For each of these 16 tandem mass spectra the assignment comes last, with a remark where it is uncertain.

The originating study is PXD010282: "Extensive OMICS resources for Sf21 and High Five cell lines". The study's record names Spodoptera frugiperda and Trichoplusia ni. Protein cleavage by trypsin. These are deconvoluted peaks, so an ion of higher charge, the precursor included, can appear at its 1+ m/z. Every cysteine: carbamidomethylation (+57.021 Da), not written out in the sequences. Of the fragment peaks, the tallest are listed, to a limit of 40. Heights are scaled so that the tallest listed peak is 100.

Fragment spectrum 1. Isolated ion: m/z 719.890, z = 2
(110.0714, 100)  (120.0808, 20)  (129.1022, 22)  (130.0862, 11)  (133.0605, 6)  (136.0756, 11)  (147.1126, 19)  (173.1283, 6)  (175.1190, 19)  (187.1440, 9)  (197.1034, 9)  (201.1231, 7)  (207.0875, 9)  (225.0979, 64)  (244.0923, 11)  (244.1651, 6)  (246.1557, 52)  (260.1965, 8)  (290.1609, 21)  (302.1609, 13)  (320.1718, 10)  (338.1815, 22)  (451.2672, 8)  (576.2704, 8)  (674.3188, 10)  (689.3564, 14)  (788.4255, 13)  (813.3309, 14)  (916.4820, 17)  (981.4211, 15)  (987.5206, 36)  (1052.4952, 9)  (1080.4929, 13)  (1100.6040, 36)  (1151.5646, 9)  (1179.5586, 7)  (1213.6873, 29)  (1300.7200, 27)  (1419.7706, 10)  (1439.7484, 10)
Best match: no confident match

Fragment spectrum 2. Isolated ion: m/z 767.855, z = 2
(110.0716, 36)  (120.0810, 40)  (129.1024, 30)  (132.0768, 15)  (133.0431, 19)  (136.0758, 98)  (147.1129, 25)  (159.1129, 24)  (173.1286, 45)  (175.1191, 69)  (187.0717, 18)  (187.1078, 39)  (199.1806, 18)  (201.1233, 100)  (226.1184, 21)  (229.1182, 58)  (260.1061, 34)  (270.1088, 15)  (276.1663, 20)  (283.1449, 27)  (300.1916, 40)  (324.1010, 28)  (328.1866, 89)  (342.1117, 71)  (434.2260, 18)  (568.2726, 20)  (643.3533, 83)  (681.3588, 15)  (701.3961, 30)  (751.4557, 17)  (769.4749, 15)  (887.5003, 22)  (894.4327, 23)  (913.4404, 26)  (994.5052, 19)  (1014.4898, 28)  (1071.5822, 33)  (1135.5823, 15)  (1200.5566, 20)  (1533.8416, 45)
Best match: no reliable match

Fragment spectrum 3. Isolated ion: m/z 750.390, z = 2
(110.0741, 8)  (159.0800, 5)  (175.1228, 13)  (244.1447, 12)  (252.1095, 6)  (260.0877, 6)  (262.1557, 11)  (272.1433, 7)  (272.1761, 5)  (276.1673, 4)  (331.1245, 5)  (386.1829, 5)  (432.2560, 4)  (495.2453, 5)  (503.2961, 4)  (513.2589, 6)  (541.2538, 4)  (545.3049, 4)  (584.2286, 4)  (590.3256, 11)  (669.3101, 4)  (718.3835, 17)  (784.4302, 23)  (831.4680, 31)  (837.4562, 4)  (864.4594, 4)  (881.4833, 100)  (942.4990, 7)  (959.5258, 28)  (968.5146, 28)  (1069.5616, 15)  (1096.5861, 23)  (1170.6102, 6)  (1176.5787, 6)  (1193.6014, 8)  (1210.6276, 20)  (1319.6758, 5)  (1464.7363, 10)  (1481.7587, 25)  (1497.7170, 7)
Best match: (-17.03)-QRLCQLRMQQR 45%
Annotation:
- y1, 175.1228
- y5, 718.3835
- y6, 831.4680
- y7, 959.5258
- b4, 541.2538
- b5, 669.3101
- b8, 1069.5616
- y7-NH3, 942.4990

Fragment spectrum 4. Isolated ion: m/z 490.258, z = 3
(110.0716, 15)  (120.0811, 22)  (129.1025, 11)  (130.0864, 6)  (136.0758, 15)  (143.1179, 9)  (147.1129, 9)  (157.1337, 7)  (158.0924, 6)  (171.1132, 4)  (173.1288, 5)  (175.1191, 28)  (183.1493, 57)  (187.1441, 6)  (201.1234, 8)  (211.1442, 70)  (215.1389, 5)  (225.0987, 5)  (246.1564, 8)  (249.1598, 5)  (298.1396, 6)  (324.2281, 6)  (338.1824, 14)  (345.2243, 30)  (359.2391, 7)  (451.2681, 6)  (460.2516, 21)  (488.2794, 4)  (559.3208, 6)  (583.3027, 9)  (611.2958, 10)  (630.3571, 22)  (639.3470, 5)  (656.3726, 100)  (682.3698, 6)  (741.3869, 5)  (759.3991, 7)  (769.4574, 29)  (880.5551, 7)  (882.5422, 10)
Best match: unknown

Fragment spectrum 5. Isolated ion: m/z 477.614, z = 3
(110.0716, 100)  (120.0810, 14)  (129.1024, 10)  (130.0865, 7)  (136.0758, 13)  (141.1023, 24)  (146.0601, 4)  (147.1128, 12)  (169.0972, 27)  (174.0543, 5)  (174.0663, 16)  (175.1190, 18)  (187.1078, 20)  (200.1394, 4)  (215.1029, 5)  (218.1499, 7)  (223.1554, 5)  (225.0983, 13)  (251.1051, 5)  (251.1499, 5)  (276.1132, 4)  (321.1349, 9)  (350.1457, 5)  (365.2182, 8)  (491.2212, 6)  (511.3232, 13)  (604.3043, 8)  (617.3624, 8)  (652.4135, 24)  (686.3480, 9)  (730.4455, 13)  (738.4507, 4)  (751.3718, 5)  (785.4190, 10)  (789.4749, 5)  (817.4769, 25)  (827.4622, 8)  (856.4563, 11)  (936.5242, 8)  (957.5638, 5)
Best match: no confident match

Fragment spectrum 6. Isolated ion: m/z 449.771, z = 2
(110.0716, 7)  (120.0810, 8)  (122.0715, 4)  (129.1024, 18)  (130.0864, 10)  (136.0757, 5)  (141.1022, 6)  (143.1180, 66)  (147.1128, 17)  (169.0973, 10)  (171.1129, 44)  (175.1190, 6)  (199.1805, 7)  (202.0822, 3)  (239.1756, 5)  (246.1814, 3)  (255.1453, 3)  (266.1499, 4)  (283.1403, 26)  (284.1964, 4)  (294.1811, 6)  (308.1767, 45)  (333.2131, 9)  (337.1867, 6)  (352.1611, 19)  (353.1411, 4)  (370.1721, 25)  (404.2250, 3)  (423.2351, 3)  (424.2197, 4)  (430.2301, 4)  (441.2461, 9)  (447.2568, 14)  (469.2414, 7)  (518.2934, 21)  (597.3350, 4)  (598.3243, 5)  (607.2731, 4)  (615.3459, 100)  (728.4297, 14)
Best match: GLLPANSVK 99%
Formula: C40H71N11O12
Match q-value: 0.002
Annotation:
- y1, 147.1128
- y2, 246.1814
- y3, 333.2131
- y4, 447.2568
- y5, 518.2934
- y6, 615.3459
- y6++, 308.1767
- y7, 728.4297
- b2, 171.1129
- b3, 284.1964
- y1-H2O, 129.1024
- y1-NH3, 130.0864
- y4-NH3, 430.2301
- y6-H2O, 597.3350
- y6-NH3, 598.3243
- a2, 143.1180
- int PA-CO, 141.1022
- int PA, 169.0973
- int NS, 202.0822
- int PAN, 283.1403
- int PANS, 370.1721
- int PANSV, 469.2414

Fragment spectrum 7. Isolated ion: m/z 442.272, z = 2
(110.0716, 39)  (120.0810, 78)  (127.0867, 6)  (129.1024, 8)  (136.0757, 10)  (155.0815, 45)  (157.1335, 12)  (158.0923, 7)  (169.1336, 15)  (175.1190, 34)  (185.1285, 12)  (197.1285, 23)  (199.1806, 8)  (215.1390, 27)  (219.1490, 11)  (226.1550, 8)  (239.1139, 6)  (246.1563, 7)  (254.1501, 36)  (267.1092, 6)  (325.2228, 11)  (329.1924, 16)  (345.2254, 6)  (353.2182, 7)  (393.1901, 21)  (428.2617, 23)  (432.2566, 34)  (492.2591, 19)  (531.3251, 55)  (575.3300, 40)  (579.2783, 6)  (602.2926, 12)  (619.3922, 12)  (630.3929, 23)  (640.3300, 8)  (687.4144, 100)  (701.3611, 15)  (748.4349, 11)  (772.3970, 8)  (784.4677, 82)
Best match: VPGVVSGLR 99%
Formula: C39H70N12O11
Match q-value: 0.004
Annotation:
- y1, 175.1190
- y3, 345.2254
- y4, 432.2566
- y5, 531.3251
- y6, 630.3929
- y7, 687.4144
- y8, 784.4677
- b2, 197.1285
- b3, 254.1501
- b4, 353.2182
- y1-NH3, 158.0923
- a2, 169.1336
- a3, 226.1550
- a4, 325.2228
- int PG-CO, 127.0867
- int PG, 155.0815

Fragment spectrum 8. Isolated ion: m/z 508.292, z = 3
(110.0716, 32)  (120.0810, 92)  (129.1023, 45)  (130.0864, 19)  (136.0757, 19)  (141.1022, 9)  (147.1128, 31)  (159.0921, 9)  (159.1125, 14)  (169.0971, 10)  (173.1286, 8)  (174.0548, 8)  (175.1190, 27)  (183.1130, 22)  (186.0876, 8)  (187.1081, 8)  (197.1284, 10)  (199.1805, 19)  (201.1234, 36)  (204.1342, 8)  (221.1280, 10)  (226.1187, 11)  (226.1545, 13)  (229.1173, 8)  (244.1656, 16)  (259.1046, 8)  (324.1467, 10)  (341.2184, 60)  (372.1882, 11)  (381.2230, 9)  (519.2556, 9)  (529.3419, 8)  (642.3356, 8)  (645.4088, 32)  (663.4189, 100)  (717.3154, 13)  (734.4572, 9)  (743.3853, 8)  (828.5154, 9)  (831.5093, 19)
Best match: EVFGSNLIPPKPPK 90%
Formula: C72H115N17O19
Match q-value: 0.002
Annotation:
- y1, 147.1128
- y2, 244.1656
- y3, 341.2184
- y6, 663.4189
- b2, 229.1173
- y1-H2O, 129.1023
- y1-NH3, 130.0864
- y2-H2O, 226.1545
- a2, 201.1234
- int GSN, 259.1046
- int GSNL, 372.1882
- immonium F, 120.0810

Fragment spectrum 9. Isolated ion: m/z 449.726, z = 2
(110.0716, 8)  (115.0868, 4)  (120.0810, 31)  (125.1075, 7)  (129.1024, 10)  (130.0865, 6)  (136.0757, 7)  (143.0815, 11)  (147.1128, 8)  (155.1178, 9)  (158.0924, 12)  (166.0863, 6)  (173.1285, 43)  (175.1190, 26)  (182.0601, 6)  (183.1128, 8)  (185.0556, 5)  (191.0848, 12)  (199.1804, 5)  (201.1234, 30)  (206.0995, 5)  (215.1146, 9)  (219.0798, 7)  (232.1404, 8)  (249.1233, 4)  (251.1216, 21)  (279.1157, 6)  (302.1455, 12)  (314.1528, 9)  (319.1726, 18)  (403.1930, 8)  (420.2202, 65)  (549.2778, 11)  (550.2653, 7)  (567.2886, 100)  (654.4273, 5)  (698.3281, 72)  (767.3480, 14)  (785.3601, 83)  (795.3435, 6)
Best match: LSMFTSGR 99%
Formula: C38H63N11O12S
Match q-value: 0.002
Annotation:
- y1, 175.1190
- y2, 232.1404
- y3, 319.1726
- y4, 420.2202
- y5, 567.2886
- y6, 698.3281
- y7, 785.3601
- b2, 201.1234
- y1-NH3, 158.0924
- y2-NH3, 215.1146
- y3-NH3, 302.1455
- y4-NH3, 403.1930
- y5-H2O, 549.2778
- y5-NH3, 550.2653
- y7-H2O, 767.3480
- b2-H2O, 183.1128
- b3-H2O, 314.1528
- a2, 173.1285
- int SM-CO, 191.0848
- int SM, 219.0798
- int FT, 249.1233
- int MF-CO, 251.1216
- int MF, 279.1157
- immonium F, 120.0810

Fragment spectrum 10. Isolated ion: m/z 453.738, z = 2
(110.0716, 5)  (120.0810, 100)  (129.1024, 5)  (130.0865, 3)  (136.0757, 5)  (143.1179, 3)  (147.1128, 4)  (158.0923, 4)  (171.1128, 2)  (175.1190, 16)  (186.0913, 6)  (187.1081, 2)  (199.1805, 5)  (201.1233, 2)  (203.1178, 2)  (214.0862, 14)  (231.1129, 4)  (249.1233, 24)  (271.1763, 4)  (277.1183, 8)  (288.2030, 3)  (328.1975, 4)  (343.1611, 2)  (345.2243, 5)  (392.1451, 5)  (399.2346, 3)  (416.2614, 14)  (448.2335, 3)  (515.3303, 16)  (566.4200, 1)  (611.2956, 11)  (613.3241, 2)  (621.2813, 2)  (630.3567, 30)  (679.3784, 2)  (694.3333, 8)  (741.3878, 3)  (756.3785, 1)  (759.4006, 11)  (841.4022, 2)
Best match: FEDVAGLR 99%
Formula: C40H63N11O13
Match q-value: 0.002
Annotation:
- y1, 175.1190
- y2, 288.2030
- y3, 345.2243
- y4, 416.2614
- y5, 515.3303
- y6, 630.3567
- y7, 759.4006
- b2, 277.1183
- b3, 392.1451
- y1-NH3, 158.0923
- y2-NH3, 271.1763
- y3-NH3, 328.1975
- y4-NH3, 399.2346
- y6-NH3, 613.3241
- y7-H2O, 741.3878
- a2, 249.1233
- int VA-CO, 143.1179
- int VA, 171.1128
- int DVAG, 343.1611
- immonium F, 120.0810

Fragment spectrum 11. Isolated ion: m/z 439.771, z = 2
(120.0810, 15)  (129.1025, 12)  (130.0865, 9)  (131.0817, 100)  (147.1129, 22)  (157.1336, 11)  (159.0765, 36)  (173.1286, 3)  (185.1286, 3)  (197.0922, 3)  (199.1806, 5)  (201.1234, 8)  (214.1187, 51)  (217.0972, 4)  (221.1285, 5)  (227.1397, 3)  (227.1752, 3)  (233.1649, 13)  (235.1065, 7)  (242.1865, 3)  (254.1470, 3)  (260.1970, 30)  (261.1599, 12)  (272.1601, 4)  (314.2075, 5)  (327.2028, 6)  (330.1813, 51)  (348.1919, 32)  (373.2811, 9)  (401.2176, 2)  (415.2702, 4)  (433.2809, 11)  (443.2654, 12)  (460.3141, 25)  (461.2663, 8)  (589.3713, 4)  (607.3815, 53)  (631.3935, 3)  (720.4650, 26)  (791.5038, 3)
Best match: SAIFSLIK 99%
Formula: C42H71N9O11
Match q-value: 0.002
From protein: Alkylated DNA repair protein alkB homolog 8 (LOC118263392, A0A9R0F4A7)
Residues: 48-55
Annotation:
- y1, 147.1129
- y2, 260.1970
- y3, 373.2811
- y4, 460.3141
- y5, 607.3815
- y6, 720.4650
- y7, 791.5038
- b2, 159.0765
- b3, 272.1601
- y1-H2O, 129.1025
- y1-NH3, 130.0865
- y2-H2O, 242.1865
- y5-H2O, 589.3713
- b3-H2O, 254.1470
- b4-H2O, 401.2176
- a2, 131.0817
- int AI-CO, 157.1336
- int SL-CO, 173.1286
- int AI, 185.1286
- int LI-CO, 199.1806
- int SL, 201.1234
- int FS-H2O, 217.0972
- int LI, 227.1752
- int IF-CO, 233.1649
- int FS, 235.1065
- int IF, 261.1599
- int SLI, 314.2075
- int IFS-H2O, 330.1813
- int IFS, 348.1919
- immonium F, 120.0810

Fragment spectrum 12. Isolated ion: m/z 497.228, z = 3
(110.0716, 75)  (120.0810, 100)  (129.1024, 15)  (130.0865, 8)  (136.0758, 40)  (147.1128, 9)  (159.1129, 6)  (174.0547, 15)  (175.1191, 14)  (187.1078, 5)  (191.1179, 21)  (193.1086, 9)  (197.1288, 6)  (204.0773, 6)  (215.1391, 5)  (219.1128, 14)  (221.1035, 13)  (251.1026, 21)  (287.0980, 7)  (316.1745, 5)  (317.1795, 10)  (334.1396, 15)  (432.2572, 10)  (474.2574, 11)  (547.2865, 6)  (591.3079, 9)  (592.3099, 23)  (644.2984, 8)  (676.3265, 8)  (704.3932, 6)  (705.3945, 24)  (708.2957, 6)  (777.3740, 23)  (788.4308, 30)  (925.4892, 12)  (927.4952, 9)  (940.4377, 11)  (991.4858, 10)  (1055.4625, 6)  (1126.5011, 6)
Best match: not identified

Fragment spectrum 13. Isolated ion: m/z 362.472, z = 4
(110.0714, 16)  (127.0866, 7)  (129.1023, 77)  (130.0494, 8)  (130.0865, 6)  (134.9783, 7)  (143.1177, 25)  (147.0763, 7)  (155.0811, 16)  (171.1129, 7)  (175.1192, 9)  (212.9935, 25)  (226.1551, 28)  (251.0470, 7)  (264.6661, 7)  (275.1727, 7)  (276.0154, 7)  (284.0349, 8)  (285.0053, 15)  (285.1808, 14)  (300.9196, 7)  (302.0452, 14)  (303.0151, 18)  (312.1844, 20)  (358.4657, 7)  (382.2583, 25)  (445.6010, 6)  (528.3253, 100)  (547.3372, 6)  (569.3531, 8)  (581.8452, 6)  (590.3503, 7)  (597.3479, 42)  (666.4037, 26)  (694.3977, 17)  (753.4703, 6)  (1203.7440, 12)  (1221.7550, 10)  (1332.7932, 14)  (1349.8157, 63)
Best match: no confident match

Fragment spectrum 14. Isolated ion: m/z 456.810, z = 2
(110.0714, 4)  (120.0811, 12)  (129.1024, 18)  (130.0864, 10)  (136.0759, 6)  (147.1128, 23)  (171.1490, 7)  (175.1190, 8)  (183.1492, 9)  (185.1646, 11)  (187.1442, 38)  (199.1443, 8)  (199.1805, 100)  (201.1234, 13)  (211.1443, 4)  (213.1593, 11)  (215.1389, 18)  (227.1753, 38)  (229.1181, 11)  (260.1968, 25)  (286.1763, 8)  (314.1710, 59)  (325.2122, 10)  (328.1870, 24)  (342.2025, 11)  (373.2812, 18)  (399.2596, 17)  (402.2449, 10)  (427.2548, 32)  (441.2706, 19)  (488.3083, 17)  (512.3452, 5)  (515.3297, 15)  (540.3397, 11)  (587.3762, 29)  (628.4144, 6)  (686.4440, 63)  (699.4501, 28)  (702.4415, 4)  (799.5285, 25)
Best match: ILVVDLLK 98%
Formula: C44H81N9O11
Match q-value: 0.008
Annotation:
- y1, 147.1128
- y2, 260.1968
- y3, 373.2812
- y4, 488.3083
- y5, 587.3762
- y6, 686.4440
- y7, 799.5285
- b2, 227.1753
- b5, 540.3397
- y1-H2O, 129.1024
- y1-NH3, 130.0864
- a2, 199.1805
- a5, 512.3452
- int VV-CO, 171.1490
- int LV-CO, 185.1646
- int VV, 199.1443
- int DL-CO, 201.1234
- int LV, 213.1593
- int DL, 229.1181
- int VVD, 314.1710
- int VDL, 328.1870
- int DLL, 342.2025
- int LVVD, 427.2548
- int VDLL, 441.2706

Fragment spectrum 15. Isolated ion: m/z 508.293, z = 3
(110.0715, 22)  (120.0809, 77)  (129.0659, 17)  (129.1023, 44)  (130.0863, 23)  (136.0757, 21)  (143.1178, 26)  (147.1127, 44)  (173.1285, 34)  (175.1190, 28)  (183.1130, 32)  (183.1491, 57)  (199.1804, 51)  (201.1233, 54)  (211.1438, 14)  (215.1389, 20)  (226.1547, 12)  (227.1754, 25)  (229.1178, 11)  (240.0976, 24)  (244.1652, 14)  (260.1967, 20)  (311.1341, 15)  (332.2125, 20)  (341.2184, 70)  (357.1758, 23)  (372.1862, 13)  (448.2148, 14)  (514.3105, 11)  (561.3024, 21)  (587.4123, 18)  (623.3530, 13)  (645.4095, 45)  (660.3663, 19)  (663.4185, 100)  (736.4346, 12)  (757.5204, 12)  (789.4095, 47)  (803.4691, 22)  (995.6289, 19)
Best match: EVFGSNLIPPKPPK 90%
Formula: C72H115N17O19
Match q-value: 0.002
Annotation:
- y1, 147.1127
- y2, 244.1652
- y3, 341.2184
- y6, 663.4185
- y6++, 332.2125
- b2, 229.1178
- y1-H2O, 129.1023
- y1-NH3, 130.0863
- y2-H2O, 226.1547
- a2, 201.1233
- int GSNL, 372.1862
- immonium F, 120.0809

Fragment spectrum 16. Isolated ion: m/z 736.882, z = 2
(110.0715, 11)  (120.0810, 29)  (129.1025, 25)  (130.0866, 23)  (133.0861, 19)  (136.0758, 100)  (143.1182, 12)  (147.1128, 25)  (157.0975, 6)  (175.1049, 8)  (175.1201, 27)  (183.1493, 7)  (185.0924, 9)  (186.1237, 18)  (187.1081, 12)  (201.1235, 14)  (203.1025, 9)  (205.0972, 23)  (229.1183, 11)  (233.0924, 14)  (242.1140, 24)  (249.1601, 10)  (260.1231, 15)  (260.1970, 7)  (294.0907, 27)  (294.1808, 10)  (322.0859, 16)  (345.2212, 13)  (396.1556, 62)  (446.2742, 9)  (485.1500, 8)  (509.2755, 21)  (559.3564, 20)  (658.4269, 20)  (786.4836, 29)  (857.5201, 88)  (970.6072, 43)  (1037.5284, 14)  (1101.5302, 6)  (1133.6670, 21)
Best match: no reliable match